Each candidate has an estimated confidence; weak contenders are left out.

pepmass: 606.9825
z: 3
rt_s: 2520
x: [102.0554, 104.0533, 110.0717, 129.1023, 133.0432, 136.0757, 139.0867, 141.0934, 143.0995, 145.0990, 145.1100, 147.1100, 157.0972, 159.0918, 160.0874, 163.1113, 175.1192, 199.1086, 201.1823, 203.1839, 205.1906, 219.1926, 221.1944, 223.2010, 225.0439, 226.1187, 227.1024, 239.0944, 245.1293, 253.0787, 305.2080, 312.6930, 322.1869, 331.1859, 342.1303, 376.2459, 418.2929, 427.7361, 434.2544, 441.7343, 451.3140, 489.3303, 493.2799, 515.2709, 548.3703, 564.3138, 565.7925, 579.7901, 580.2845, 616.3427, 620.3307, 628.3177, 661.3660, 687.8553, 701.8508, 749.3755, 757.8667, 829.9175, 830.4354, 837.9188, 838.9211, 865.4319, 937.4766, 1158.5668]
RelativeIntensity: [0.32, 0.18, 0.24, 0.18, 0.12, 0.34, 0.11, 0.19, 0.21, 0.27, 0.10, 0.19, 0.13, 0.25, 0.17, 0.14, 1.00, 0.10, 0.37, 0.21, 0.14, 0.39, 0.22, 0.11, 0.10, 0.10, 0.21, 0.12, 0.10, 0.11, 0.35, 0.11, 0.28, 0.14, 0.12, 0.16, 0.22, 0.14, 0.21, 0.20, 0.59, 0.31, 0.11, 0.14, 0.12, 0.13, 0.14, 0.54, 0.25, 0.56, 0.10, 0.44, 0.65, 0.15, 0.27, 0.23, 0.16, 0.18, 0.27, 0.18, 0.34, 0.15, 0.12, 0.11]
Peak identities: y1 175.1192, y4 564.3138, y5 661.3660, y5^2+ 331.1859, y7 937.4766, b2^2+ 312.6930, b4^2+ 441.7343, b5^2+ 515.2709, b6 1158.5668, b6^2+ 579.7901, b7^2+ 628.3177, b8^2+ 701.8508, b4-NH3 865.4319, immonium E 102.0554, immonium Y 136.0757
Sequence: (itraq8)-YREEFEPFIER (99%)
Calculated monoisotopic mass: 1817.9255 Da; Matched intensity: 32%; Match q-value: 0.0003; From protein: Exportin-2 (CAS, A0A3R7M401); Protein positions: 284-294; Species: Penaeus vannamei; Residues whose order the peaks leave open: Y1-R2, I9-E10

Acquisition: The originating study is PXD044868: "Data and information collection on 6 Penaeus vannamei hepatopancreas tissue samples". Taxon: Penaeus vannamei. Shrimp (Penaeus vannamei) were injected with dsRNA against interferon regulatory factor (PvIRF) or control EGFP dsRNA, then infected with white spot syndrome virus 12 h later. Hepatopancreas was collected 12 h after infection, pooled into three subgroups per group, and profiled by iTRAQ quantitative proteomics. Experimental condition: material: hepatopancreas; treatment: white spot syndrome virus infection; time: 12 h post infection. Protease: trypsin. The data come from Q Exactive HF.